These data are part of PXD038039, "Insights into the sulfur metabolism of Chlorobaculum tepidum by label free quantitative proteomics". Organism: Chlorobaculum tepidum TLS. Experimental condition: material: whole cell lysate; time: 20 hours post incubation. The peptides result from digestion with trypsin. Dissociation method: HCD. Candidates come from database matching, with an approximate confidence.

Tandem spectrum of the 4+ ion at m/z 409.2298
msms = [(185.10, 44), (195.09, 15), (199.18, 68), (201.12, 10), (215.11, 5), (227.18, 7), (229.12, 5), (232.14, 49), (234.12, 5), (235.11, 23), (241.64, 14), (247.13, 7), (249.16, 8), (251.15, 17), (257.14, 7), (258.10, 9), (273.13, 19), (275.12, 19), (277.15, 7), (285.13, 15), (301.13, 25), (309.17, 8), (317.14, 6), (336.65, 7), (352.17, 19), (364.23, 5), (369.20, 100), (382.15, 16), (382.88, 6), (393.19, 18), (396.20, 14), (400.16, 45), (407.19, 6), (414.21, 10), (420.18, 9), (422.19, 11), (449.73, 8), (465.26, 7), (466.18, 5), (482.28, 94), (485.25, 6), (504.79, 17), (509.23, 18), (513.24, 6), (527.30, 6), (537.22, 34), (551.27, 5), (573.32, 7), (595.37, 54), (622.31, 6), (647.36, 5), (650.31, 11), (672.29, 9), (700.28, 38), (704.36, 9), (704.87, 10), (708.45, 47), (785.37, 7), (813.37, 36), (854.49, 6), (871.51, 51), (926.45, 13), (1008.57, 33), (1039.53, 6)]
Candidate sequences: {"LIDFHHYLLLHGR": 0.99}
Modified residues: none
Formula: C78H116N22O17
Monoisotopic mass: 1632.8889 Da
Precursor mass error: +0.7 ppm
Matched intensity: 77%
Bonds covered: 9 of 12
Protein: Endonuclease III (nth, Q8KBS3)
Organism: Chlorobaculum tepidum
Neutral mass: 1632.890 Da
Residues whose order the peaks leave open: D3-F4, G12-R13
Ions assigned:
  185.10 y3(2+)
  195.09 int HG
  199.18 a2
  201.12 int ID-CO
  215.11 y2-NH3
  227.18 b2
  229.12 int ID
  232.14 y2
  241.64 y4(2+)
  247.13 int HH-CO
  249.16 int YL-CO
  251.15 int LH
  257.14 int FH-CO
  273.13 int HY-CO
  275.12 int HH
  277.15 int YL
  285.13 int FH
  301.13 int HY
  352.17 y3-NH3
  364.23 int LLH
  369.20 y3
  400.16 int DFH
  414.21 int HYL
  422.19 int FHH
  465.26 y4-NH3
  482.28 y4
  504.79 y8(2+)
  513.24 int IDFH
  527.30 int HYLL
  537.22 int DFHH
  551.27 int HHYL
  573.32 y9(2+)
  595.37 y5
  704.36 y11(2+)
  704.87 y11(2+) iso1
  708.45 y6
  854.49 y7-NH3
  871.51 y7
  926.45 b7
  1008.57 y8
  1039.53 b8